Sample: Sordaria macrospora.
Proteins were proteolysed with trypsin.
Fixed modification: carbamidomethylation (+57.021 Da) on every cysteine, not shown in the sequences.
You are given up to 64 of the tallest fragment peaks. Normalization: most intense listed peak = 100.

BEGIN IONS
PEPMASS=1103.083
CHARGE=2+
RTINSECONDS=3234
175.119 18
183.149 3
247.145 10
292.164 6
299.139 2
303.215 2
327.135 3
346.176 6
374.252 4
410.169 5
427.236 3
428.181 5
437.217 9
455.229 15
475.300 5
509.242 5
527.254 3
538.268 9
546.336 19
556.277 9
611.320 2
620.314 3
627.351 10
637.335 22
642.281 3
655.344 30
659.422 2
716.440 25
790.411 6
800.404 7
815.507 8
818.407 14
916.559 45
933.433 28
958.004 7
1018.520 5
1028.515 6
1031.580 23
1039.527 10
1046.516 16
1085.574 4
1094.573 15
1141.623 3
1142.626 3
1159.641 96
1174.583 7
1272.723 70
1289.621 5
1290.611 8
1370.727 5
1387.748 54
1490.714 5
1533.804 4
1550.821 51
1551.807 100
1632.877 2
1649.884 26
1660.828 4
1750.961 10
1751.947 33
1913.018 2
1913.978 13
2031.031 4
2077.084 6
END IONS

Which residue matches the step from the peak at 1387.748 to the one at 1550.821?
Between the peaks lies a gap of 163.073, matching tyrosine (Y), for which the residue mass is 163.063.

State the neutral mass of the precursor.
Take the m/z, subtract 1.00728, multiply what remains by 2, and you get 2204.151 Da.

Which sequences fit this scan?
1. KYYTVYDLGADTVGIATAKR: 0.99

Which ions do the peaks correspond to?
175.119 y1, 292.164 b2, 299.139 internal YY-CO, 303.215 y2, 327.135 internal YY, 374.252 y3, 410.169 internal YYT-H2O, 427.236 a3, 428.181 internal YYT, 437.217 b3-H2O, 455.229 b3, 475.300 y4, 538.268 b4-H2O, 546.336 y5, 556.277 b4, 627.351 a5, 637.335 b5-H2O, 655.344 b5, 659.422 y6, 716.440 y7, 790.411 a6, 800.404 b6-H2O, 815.507 y8, 818.407 b6, 916.559 y9, 933.433 b7, 1018.520 a8, 1028.515 b8-H2O, 1031.580 y10, 1046.516 b8, 1085.574 y11-NH3, 1094.573 precursor-NH3²⁺, 1141.623 y12-H2O, 1142.626 y12-NH3, 1159.641 y12, 1174.583 b10, 1272.723 y13, 1289.621 b11, 1370.727 y14-NH3, 1387.748 y14, 1533.804 y15-NH3, 1550.821 y15, 1632.877 y16-NH3, 1649.884 y16, 1750.961 y17, 1913.978 y18, 2031.031 b19, 2077.084 y19

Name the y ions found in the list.
y1, y2, y3, y4, y5, y6, y7, y8, y9, y10, y12, y13, y14, y15, y16, y17, y18 and y19.

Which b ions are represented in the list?
b2, b3, b4, b5, b6, b7, b8, b10, b11 and b19.